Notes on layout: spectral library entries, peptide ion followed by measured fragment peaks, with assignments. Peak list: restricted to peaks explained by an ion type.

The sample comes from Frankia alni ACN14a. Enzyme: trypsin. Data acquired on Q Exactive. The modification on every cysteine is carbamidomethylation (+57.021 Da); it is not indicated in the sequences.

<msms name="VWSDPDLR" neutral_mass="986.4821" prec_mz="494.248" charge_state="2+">
<x>70.066 72.082 86.097 159.092 175.119 213.087 250.645 258.160 286.156 288.203 436.202 483.260 500.284 615.308 702.342 888.427</x>
<h>11 56 15 23 18 4 5 43 18 100 5 5 81 5 43 9</h>
<annotation>"immonium P" "immonium V" "immonium L/I" "immonium W" "y1+" "int DP" "y4++" "a2+" "b2+" "y2+" "y7-NH3++" "y4-NH3+" "y4+" "y5+" "y6+" "y7+"</annotation>
</msms>
Confidence: firm

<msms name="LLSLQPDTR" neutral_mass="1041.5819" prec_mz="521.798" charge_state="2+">
<x>84.045 86.097 88.040 101.071 173.129 175.119 199.181 201.123 227.175 242.151 276.167 296.196 314.207 329.182 471.219 488.246 599.277 616.304 729.387 816.421 929.511</x>
<h>7 100 5 12 12 19 57 12 23 4 50 9 9 5 4 29 5 14 14 54 4</h>
<annotation>"immonium Q-NH3" "immonium L/I" "immonium D" "immonium Q" "int LS-CO" "y1+" "a2+" "int LS" "b2+" "int LQ" "y2+" "b3-H2O+" "b3+" "int SLQ" "y4-NH3+" "y4+" "y5-NH3+" "y5+" "y6+" "y7+" "y8+"</annotation>
</msms>
Confidence: firm

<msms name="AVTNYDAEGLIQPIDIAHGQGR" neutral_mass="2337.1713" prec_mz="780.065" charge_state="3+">
<x>171.113 175.119 187.071 216.098 242.150 254.150 284.196 300.155 326.172 371.193 373.135 379.160 417.220 532.288 549.267 554.280 587.311 587.806 625.317 737.912 738.403 837.947 853.428 895.463 966.512 1063.565 1173.610 1174.601 1191.624 1304.705 1474.821</x>
<h>19 5 5 18 9 4 4 4 6 4 5 4 14 21 5 14 11 20 16 6 23 4 17 4 5 100 5 16 21 13 4</h>
<annotation>"b2+" "y1+" "int DA" "int TN" "int IQ" "b3-H2O+" "int GLI" "int EGL" "int PID" "int AEGL" "int DAEG" "int TNY" "y4+" "y10++" "b5+" "y5+" "y11-H2O++" "y11-NH3++" "y6+" "y14++" "y7+" "y16++" "y8+" "y17++" "y9+" "y10+" "y11-H2O+" "y11-NH3+" "y11+" "y12+" "y14+"</annotation>
</msms>
Confidence: firm

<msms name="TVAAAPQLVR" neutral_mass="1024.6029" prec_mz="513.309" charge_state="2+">
<x>72.082 86.097 101.072 143.082 173.129 175.119 185.165 201.124 213.160 214.119 226.119 272.161 297.156 306.695 342.215 343.198 595.357 612.383 683.421 754.458 825.495</x>
<h>7 6 6 5 100 9 3 35 2 3 3 12 3 10 3 4 3 31 12 16 61</h>
<annotation>"immonium V" "immonium L/I" "immonium Q" "int AA" "a2+" "y1+" "int LV-CO" "b2+" "int LV" "int AAA" "int PQ" "b3+" "int APQ" "y5++" "y6++" "b4+" "y5-NH3+" "y5+" "y6+" "y7+" "y8+"</annotation>
</msms>
Confidence: firm

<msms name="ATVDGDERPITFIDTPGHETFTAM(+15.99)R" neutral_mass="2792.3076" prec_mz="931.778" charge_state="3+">
<x>254.150 472.733 504.731 549.769 578.284 581.769 600.294 632.293 641.306 678.357 742.356 807.402 844.377 871.399 910.448 925.778 1001.485 1026.488 1054.520 1065.474 1098.532 1155.569 1162.533 1302.640 1314.606 1378.604 1415.718 1530.746 1631.793 1785.854</x>
<h>20 19 28 59 17 87 43 59 14 28 38 39 15 42 92 23 27 14 19 23 69 21 55 33 20 14 19 100 52 14</h>
<annotation>"b3-H2O+" "y8-CH4SO++" "y8++" "y10-CH4SO++" "b11++" "y10++" "y11-CH4SO++" "y11++" "y5+" "y6-CH4SO+" "y6+" "b15-H2O++" "b8+" "y7+" "precursor-CH4SO+++" "precursor-H2O+++" "y9-CH4SO+" "b19++" "b10+" "y9+" "y10-CH4SO+" "b11+" "y10+" "b12+" "y12-CH4SO+" "y12+" "b13+" "b14+" "b15+" "b17+"</annotation>
</msms>
Confidence: firm

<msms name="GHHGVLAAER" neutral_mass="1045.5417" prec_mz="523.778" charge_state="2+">
<x>110.072 112.087 167.093 175.119 195.088 294.156 314.136 332.148 358.170 426.738 446.237 559.320 658.388 715.411 852.470</x>
<h>60 5 28 42 93 5 59 10 4 86 10 22 14 100 58</h>
<annotation>"immonium H" "immonium R-NH3" "a2+" "y1+" "b2+" "int HGV" "b3-H2O+" "b3+" "y3-NH3+" "y8++" "y4+" "y5+" "y6+" "y7+" "y8+"</annotation>
</msms>
Confidence: firm